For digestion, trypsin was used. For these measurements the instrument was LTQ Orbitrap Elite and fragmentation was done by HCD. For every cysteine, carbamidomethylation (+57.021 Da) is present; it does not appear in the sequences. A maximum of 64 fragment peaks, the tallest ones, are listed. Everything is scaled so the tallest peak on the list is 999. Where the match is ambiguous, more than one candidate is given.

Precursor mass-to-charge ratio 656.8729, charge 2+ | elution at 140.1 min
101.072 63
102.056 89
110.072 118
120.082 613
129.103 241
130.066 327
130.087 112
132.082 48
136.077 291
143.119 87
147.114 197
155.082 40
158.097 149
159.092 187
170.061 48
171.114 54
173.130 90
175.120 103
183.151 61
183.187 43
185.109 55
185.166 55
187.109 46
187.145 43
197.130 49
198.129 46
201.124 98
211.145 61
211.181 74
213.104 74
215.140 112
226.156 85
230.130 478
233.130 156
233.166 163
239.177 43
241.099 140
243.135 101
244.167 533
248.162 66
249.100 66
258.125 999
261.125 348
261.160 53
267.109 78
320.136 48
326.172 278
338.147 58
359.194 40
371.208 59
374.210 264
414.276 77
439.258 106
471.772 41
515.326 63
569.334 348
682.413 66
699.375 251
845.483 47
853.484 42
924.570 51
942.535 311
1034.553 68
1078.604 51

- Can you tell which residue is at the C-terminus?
  K, that is, lysine.

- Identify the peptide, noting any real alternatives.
  WAIPYLPLDPK [near certain, 99%]

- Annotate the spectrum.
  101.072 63 ?
102.056 89 ?
110.072 118 ?
120.082 613 ?
129.103 241 y1-H2O
130.066 327 ?
130.087 112 y1-NH3
132.082 48 ?
136.077 291 immonium Y
143.119 87 ?
147.114 197 y1
155.082 40 ?
158.097 149 ?
159.092 187 immonium W
170.061 48 ?
171.114 54 ?
173.130 90 ?
175.120 103 ?
183.151 61 int. IP-CO
183.187 43 ?
185.109 55 ?
185.166 55 ?
187.109 46 ?
187.145 43 ?
197.130 49 ?
198.129 46 ?
201.124 98 ?
211.145 61 int. IP
211.181 74 ?
213.104 74 ?
215.140 112 ?
226.156 85 y2-H2O
230.130 478 a2
233.130 156 int. PY-CO
233.166 163 ?
239.177 43 ?
241.099 140 ?
243.135 101 ?
244.167 533 y2
248.162 66 ?
249.100 66 ?
258.125 999 b2
261.125 348 int. PY
261.160 53 ?
267.109 78 ?
320.136 48 ?
326.172 278 int. PLD
338.147 58 ?
359.194 40 y3
371.208 59 b3
374.210 264 int. IPY
414.276 77 ?
439.258 106 int. LPLD
471.772 41 y8 2+
515.326 63 ?
569.334 348 y5
682.413 66 y6
699.375 251 int. PYLPLD
845.483 47 y7
853.484 42 ?
924.570 51 ?
942.535 311 y8
1034.553 68 ?
1078.604 51 ?

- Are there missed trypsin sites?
  There are none.